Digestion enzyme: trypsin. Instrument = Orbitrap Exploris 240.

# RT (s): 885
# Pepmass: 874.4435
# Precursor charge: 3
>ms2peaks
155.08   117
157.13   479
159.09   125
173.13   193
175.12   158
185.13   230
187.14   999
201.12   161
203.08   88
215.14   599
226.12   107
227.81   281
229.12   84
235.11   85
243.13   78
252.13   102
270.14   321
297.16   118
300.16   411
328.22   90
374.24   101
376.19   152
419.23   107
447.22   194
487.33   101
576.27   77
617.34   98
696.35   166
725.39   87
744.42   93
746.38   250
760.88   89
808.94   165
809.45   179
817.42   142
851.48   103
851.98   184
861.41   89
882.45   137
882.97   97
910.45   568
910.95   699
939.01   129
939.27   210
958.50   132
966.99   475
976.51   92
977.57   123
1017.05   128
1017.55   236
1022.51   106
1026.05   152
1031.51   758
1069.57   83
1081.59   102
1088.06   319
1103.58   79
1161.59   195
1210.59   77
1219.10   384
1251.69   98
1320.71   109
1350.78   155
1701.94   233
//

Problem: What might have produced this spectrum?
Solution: AIDFLELGELENRFIDELSGGQR (very strong)

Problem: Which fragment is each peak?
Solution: 157.13: a2, 173.13: internal LS-CO, 175.12: y1, 185.13: b2, 201.12: internal LS, 215.14: internal LE-CO, 229.12: internal ID, 243.13: internal LE, 300.16: b3, 376.19: internal IDF, 419.23: a4, 447.22: b4, 617.34: y6, 696.35: y12 2+, 746.38: y7, 760.88: y13 2+, 817.42: y14 2+, 861.41: y8, 910.45: y16 2+, 910.95: y16 2+ iso1, 966.99: y17 2+, 1022.51: y18-H2O 2+, 1031.51: y18 2+, 1088.06: y19 2+, 1161.59: y20 2+, 1210.59: y21-NH3 2+, 1219.10: y21 2+